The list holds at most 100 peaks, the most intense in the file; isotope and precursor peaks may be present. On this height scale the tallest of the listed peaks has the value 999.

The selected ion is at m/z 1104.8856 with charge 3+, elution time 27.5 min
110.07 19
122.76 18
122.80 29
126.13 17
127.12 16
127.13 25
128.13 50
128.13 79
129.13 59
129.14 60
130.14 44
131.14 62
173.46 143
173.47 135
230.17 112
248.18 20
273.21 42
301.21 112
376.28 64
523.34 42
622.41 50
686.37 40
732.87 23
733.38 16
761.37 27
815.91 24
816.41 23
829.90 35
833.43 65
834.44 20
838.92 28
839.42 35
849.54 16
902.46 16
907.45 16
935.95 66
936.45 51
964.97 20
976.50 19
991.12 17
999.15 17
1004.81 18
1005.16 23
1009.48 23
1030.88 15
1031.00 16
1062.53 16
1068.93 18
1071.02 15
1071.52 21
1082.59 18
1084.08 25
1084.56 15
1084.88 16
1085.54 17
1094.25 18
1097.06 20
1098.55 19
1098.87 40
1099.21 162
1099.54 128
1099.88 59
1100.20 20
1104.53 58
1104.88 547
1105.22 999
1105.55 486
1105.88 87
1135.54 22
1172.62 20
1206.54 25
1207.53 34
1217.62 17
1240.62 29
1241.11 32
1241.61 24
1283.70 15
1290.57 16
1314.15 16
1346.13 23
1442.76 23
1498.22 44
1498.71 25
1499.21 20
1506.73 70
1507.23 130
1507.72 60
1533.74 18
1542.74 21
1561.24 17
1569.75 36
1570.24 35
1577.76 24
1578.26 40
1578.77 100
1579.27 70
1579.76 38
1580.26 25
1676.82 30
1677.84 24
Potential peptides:
1. (+229.16)-APSSNFPIENVNHPDFAC(+57.02)NTNIVFK(+229.16) + a sodium ion in place of a proton (+21.982 Da) (site open) (fairly high, 90%)
Protein match: lytic cellulose monooxygenase (C4-dehydrogenating) (CTHT_0000930, G0RYX6) | Measured neutral mass: 3311.635 Da
Peak annotations: 1105.22 (precursor+++ isotope) | 1104.88 (precursor+++) | 1105.55 (precursor+++ 2nd isotope) | 1099.21 (precursor-NH3+++) | 1507.23 (y(24)++ isotope) | 1099.54 (precursor-NH3+++ isotope) | 301.21 (b(1)+) | 230.17 (tag ion) | 1105.88 (precursor+++ 3rd isotope) | 128.13 (reporter) | 1506.73 (y(24)++) | 935.95 (b(15)++) | 833.43 (b(6)+) | 376.28 (y(1)+) | 131.14 (reporter) | 1507.72 (y(24)++ 2nd isotope) | 129.14 (reporter) | 1099.88 (precursor-NH3+++ 2nd isotope) | 129.13 (reporter) | 936.45 (b(15)++ isotope) | 622.41 (y(3)+) | 128.13 (reporter) | 1498.22 (y(24)-NH3++) | 130.14 (reporter) | 273.21 (a(1)+) | 523.34 (y(2)+) | 686.37 (b(5)+) | 1098.87 (precursor-H2O+++) | 829.90 (y(12)-H2O++) | 839.42 (y(12)++ isotope) | 1241.11 (y(19)++ isotope) | 1676.82 (y(12)+) | 1240.62 (y(19)++) | 838.92 (y(12)++) | 1498.71 (y(24)-NH3++ isotope) | 127.13 (reporter) | 1241.61 (y(19)++ 2nd isotope) | 1677.84 (y(12)+ isotope) | 1346.13 (b(22)++) | 1009.48 (b(16)++) | 1442.76 (y(10)+) | 1135.54 (y(17)++) | 1071.52 (y(16)++ isotope) | 1499.21 (y(24)-NH3++ 2nd isotope) | 834.44 (b(6)+ isotope) | 1172.62 (b(9)+) | 110.07 (H immonium) | 126.13 (reporter) | 1314.15 (y(20)++) | 907.45 (y(13)++) | 849.54 (y(5)+) | 127.12 (reporter) | 1071.02 (y(16)++)

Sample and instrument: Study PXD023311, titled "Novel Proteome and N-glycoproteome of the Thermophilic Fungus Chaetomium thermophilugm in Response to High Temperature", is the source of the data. This sample is of Thermochaetoides thermophila origin. The sample: strain: CGMCC 3.17990; material: mycelium; medium: CCM medium; time: 3 days growth; temperature: 30, 50 and 55 °C mixed in one TMT set; fraction: 10. The protease here was trypsin. The instrument was Q Exactive Plus, and the fragmentation method was HCD.